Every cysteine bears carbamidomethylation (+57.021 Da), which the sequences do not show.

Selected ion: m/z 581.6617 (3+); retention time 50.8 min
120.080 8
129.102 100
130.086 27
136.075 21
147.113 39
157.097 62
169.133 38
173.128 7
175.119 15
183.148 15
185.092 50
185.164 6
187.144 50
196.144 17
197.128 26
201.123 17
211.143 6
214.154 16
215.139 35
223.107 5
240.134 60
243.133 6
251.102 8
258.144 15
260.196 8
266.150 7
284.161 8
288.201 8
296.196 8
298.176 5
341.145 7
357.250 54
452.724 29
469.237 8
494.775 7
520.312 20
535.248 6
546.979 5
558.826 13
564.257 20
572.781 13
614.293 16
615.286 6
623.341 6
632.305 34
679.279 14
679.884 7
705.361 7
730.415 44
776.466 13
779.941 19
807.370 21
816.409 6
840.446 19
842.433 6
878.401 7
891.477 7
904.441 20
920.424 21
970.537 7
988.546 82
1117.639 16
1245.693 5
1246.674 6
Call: SPVTLEKPDQKYPLK (99%)
Modifications: none; Molecular formula: C80H131N19O24; Calculated monoisotopic mass: 1741.9614 Da; Matched intensity: 75%; Cleavages seen: 12 of 14; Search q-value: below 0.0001; Protein's organism: Mytilus edulis; Stretches of unproven order: S1-P2, Q10-K11
Fragment matches:
- y1, 147.113
- y2, 260.196
- y3, 357.250
- y4, 520.312
- y6, 776.466
- y7, 891.477
- y8, 988.546
- y8++, 494.775
- y9++, 558.826
- y10, 1245.693
- y10++, 623.341
- y11++, 679.884
- y12++, 730.415
- y13++, 779.941
- b2, 185.092
- b3, 284.161
- y1-H2O, 129.102
- y1-NH3, 130.086
- y8-H2O, 970.537
- b3-H2O, 266.150
- a2, 157.097
- int PV-CO, 169.133
- int VT-CO, 173.128
- int PL-CO, 183.148
- int TL-CO, 187.144
- int PV, 197.128
- int VT, 201.123
- int PL, 211.143
- int TL, 215.139
- int EK-H2O, 240.134
- int LE, 243.133
- int EK, 258.144
- int PVT, 298.176
- int PDQ, 341.145
- int KPDQ, 469.237
- int DQKY, 535.248
- int PDQKY, 632.305
- immonium Y, 136.075

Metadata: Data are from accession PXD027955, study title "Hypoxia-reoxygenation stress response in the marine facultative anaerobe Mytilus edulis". Material from Mytilus edulis was analysed. The digest was prepared with trypsin. Acquisition was done on Q Exactive.